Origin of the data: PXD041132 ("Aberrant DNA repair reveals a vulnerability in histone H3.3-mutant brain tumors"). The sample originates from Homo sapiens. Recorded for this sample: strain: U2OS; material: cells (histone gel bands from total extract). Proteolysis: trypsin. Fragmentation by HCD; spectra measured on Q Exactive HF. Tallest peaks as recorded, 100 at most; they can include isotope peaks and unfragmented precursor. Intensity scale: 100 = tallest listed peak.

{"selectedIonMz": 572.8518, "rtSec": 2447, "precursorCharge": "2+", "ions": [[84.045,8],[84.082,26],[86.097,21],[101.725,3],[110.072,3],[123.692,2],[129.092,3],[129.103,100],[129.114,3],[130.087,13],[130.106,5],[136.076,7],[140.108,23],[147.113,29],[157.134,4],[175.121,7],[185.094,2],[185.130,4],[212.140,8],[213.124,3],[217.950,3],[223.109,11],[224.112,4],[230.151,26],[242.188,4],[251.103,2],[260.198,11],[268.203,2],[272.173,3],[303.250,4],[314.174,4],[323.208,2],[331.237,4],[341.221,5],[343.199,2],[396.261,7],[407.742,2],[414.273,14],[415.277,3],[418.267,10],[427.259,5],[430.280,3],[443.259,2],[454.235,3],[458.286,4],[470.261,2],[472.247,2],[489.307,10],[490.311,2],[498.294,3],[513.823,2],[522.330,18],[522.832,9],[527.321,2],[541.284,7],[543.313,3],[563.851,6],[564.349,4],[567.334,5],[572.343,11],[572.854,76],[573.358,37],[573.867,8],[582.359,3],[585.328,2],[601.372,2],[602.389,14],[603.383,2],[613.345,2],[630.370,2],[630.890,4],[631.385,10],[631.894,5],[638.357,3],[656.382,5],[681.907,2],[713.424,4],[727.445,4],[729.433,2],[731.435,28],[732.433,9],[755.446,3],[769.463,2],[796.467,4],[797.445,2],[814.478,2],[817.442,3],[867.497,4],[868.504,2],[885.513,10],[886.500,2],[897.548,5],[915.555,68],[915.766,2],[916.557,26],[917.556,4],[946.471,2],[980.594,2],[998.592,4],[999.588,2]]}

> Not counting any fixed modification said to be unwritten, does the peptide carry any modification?
Yes, namely propionylation on K3.

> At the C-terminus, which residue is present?
That is lysine (K).

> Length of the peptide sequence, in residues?
Its length is 10 residues.

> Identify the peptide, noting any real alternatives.
TKK(+56.03)ELASALK (good)

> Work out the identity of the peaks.
129.10 → y1-H2O
572.85 → parent++
915.56 → y8
573.36 → parent++ 13C
147.11 → y1
731.44 → y7
230.15 → b2
84.08 → immonium K-NH3
916.56 → y8 13C
86.10 → immonium L/I
522.33 → y9++
414.27 → b3
602.39 → y6
130.09 → y1-NH3
260.20 → y2
885.51 → b8
489.31 → y5
418.27 → y4
732.43 → y7 13C
522.83 → y9++ 13C
84.05 → immonium E-H2O
212.14 → b2-H2O
396.26 → b3-H2O
563.85 → parent-H2O++
130.11 → y1-H2O 13C
897.55 → y8-H2O
427.26 → K(+56.03)EL internal
331.24 → y3
713.42 → y7-H2O
796.47 → b7-H2O
314.17 → K(+56.03)E internal
157.13 → LA-CO internal
458.29 → y8++
185.13 → LA internal
867.50 → b8-H2O
917.56 → y8 13C2
998.59 → b9
242.19 → y2-H2O
564.35 → parent-H2O++ 13C
727.45 → b6
498.29 → K(+56.03)ELA internal
213.12 → b2-NH3
543.31 → b4
415.28 → b3 13C
814.48 → b7
980.59 → b9-H2O
868.50 → b8-H2O 13C
490.31 → y5 13C
999.59 → b9 13C
797.45 → b7-NH3
443.26 → b8++
343.20 → LASA internal
407.74 → b7++
513.82 → y9-NH3++

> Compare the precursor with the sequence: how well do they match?
Theory gives m/z 572.8504; the error is then +2.4 ppm.

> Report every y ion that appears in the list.
y1, y2, y3, y4, y5, y6, y7, y8 and y9.

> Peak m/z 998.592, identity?
m/z: 998.592 | Ion: b9 | Description: the first 9 residues (TKKELASAL), charge 1+